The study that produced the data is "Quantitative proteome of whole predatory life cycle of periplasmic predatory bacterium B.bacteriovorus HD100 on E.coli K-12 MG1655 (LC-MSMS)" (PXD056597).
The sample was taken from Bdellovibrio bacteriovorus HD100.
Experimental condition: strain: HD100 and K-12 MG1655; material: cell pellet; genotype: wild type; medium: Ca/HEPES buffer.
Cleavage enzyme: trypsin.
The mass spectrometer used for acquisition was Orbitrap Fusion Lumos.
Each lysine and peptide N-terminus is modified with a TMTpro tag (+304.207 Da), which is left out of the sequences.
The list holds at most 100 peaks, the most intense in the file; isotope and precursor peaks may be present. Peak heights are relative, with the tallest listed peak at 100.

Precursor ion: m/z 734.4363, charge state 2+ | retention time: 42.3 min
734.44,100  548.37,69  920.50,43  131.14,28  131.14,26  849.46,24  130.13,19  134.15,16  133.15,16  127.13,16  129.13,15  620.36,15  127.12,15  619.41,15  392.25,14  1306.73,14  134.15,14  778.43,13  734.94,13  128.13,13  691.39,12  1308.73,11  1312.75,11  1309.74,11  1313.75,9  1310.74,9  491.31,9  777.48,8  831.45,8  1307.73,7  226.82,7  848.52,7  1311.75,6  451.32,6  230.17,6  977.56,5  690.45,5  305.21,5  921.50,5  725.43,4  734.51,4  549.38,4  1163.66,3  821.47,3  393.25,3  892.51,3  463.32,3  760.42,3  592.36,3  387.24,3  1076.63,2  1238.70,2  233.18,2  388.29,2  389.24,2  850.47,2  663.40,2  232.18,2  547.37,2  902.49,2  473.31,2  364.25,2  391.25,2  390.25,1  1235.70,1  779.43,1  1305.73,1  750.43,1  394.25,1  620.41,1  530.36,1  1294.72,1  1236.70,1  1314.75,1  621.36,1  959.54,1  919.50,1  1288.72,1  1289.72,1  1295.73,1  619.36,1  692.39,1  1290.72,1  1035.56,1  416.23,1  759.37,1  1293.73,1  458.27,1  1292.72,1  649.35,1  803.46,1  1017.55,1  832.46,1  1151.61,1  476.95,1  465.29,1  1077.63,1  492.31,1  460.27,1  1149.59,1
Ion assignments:
y1 +K 451.32
y2 +P 548.37
y3 +A 619.41
y4 +A 690.45
y5 +S 777.48
y6 +A 848.52
y7 +E 977.56
y8 +V 1076.63
b1 +S 392.25
b2 +V 491.31
b3 +E 620.36
b4 +A 691.39
b5 +S 778.43
b6 +A 849.46
b7 +A 920.50
b8 +P 1017.55
y2-H2O 530.36
y7-H2O 959.54
b2-H2O 473.31
b5-H2O 760.42
b6-H2O 831.45
b7-H2O 902.49
a1 364.25
a2 463.32
a3 592.36
a4 663.40
a5 750.43
a6 821.47
a7 892.51
precursor-H2O²⁺ 725.43
precursor²⁺ 734.44
whole tag 305.21
tag reporter 127.12
tag reporter 127.13
tag reporter 128.13
tag reporter 129.13
tag reporter 130.13
tag reporter 131.14
tag reporter 131.14
tag reporter 133.15
tag reporter 134.15
tag reporter 134.15
b1+i 393.25
b1+2i 394.25
b2+i 492.31
y2+i 549.38
y3+i 620.41
b3+i 621.36
b4+i 692.39
precursor²⁺+i 734.94
b5+i 779.43
b6-H2O+i 832.46
b6+i 850.47
b7+i 921.50
y8+i 1077.63
Candidates:
#1 SVEASAAPK 99%
Modified residues: only the fixed ones | Elemental formula: C52[13C]14H112N12[15N]4O20 | Monoisotopic mass: 1466.8590 Da | Precursor error: -0.6 ppm | Backbone bonds with an ion: 8 of 8 | From protein: Uncharacterized protein (Bd2573, Q6MK40) | Position in protein: 108-116 | Order taken from the database: none